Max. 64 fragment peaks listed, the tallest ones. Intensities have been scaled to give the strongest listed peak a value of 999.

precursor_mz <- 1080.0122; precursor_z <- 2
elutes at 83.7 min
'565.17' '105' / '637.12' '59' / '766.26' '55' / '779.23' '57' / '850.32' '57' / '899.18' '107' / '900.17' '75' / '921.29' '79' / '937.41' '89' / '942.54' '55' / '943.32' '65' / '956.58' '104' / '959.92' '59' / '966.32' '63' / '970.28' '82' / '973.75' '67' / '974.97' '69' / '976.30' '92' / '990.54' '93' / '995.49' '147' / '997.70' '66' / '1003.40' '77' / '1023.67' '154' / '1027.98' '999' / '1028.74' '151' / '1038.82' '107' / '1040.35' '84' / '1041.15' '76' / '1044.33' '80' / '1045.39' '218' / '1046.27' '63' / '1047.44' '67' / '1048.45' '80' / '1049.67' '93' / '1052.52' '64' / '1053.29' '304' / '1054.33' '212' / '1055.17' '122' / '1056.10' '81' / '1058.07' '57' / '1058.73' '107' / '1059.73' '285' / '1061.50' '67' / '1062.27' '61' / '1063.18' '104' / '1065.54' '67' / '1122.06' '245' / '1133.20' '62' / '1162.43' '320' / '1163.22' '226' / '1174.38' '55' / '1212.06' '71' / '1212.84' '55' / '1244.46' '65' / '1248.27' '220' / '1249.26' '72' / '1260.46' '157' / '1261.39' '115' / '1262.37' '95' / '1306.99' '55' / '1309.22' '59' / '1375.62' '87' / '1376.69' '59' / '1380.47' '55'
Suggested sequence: (+57.02)-FTDDTFDPELAATIGVDFK
Confidence: outside chance
Neutral mass: 2158.010 Da
Explained peaks:
'565.17' '105' = y5 / '637.12' '59' = b5 / '766.26' '55' = b6-H2O / '779.23' '57' = y7 / '850.32' '57' = y8 / '899.18' '107' = b7 / '900.17' '75' = b7 13C / '921.29' '79' = y9 / '937.41' '89' = unassigned / '942.54' '55' = unassigned / '943.32' '65' = unassigned / '956.58' '104' = unassigned / '959.92' '59' = unassigned / '966.32' '63' = unassigned / '970.28' '82' = unassigned / '973.75' '67' = unassigned / '974.97' '69' = unassigned / '976.30' '92' = unassigned / '990.54' '93' = unassigned / '995.49' '147' = unassigned / '997.70' '66' = unassigned / '1003.40' '77' = unassigned / '1023.67' '154' = unassigned / '1027.98' '999' = unassigned / '1028.74' '151' = unassigned / '1038.82' '107' = unassigned / '1040.35' '84' = unassigned / '1041.15' '76' = unassigned / '1044.33' '80' = unassigned / '1045.39' '218' = unassigned / '1046.27' '63' = unassigned / '1047.44' '67' = unassigned / '1048.45' '80' = unassigned / '1049.67' '93' = unassigned / '1052.52' '64' = unassigned / '1053.29' '304' = unassigned / '1054.33' '212' = unassigned / '1055.17' '122' = unassigned / '1056.10' '81' = unassigned / '1058.07' '57' = unassigned / '1058.73' '107' = unassigned / '1059.73' '285' = unassigned / '1061.50' '67' = unassigned / '1062.27' '61' = unassigned / '1063.18' '104' = unassigned / '1065.54' '67' = unassigned / '1122.06' '245' = unassigned / '1133.20' '62' = unassigned / '1162.43' '320' = unassigned / '1163.22' '226' = unassigned / '1174.38' '55' = unassigned / '1212.06' '71' = unassigned / '1212.84' '55' = unassigned / '1244.46' '65' = unassigned / '1248.27' '220' = unassigned / '1249.26' '72' = unassigned / '1260.46' '157' = y12 / '1261.39' '115' = y12 13C / '1262.37' '95' = unassigned / '1306.99' '55' = unassigned / '1309.22' '59' = b11 / '1375.62' '87' = y13 / '1376.69' '59' = y13 13C / '1380.47' '55' = b12

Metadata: Peptides were produced with trypsin as the protease. Peptides were fragmented with CID. Fragments were measured at unit resolution, so match them within 0.5 m/z.